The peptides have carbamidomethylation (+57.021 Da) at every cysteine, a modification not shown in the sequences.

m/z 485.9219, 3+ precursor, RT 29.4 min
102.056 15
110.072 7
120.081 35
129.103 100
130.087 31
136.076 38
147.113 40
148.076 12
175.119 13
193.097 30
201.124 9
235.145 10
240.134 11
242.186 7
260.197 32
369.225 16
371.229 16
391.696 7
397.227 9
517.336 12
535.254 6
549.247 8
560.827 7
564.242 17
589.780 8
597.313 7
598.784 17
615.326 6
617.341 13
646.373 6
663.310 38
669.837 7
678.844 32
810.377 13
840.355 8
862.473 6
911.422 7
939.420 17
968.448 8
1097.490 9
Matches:
* VYREDFEKEIK: 99%
Molecular formula: C66H102N16O21; Calculated monoisotopic mass: 1454.7405 Da; Precursor error: +2.3 ppm; Cleavages seen: 7 of 10; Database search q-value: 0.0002; Measured neutral mass: 1454.744 Da; Order taken from the database: R3-D5, K8-E9
Fragment assignments:
ion	m/z
y1	147.113
y2	260.197
y4	517.336
y5	646.373
y6++	397.227
y9++	597.313
y10++	678.844
b5	663.310
b6	810.377
b7	939.420
b9++	598.784
y1-H2O	129.103
y1-NH3	130.087
y2-H2O	242.186
y3-H2O	371.229
y10-H2O++	669.837
b9-H2O++	589.780
a2	235.145
a7	911.422
int YRED	564.242
E immonium	102.056
F immonium	120.081
Y immonium	136.076

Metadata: Taxon: Sus scrofa domesticus. Decellularized porcine heart extracellular matrix (HEM) hydrogel, used as a scaffold for engineered human cardiac tissues, was profiled by bottom-up proteomics. The design tests reproducibility across production batches from one donor (A#1–A#3) and across different donor hearts (A, B, C). Conditions of this sample: material: decellularized heart extracellular matrix hydrogel. Proteins were digested with trypsin. For these measurements the instrument was Q Exactive HF and fragmentation was done by HCD.